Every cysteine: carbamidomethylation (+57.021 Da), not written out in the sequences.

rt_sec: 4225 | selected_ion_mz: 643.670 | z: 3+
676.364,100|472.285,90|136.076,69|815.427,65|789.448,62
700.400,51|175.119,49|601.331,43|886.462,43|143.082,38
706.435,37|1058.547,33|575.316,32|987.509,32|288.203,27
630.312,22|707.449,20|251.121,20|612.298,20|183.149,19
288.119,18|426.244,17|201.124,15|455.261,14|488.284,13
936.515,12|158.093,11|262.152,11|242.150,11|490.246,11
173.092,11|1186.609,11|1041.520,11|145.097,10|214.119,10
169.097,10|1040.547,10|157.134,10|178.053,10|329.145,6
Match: AAADTSLIQATADVEPLSR
How sure: 99%
Modified residues: none | Molecular formula: C81H137N23O31 | Intensity explained: 58% | Backbone bonds with an ion: 14 of 18 | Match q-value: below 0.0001 | Measured neutral mass: 1927.988 Da | Order not shown by the fragments: T5-L7, P16-L17
Peak identities: 143.082 -> b2 | 145.097 -> int(AT-CO) | 158.093 -> y1-NH3 | 173.092 -> int(AT) | 175.119 -> y1 | 201.124 -> int(SL) | 214.119 -> b3 | 242.150 -> int(IQ) | 262.152 -> y2 | 288.119 -> int(ADT) | 329.145 -> b4 | 455.261 -> y4-NH3 | 472.285 -> y4 | 601.331 -> y5 | 612.298 -> b7-H2O | 630.312 -> b7 | 700.400 -> y6 | 815.427 -> y7 | 886.462 -> y8 | 987.509 -> y9 | 1040.547 -> y10-H2O | 1041.520 -> y10-NH3 | 1058.547 -> y10 | 1186.609 -> y11

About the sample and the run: Source organism: Dreissena polymorpha. The peptides come from proteins digested with trypsin. What were the spectra measured on? Q Exactive HF.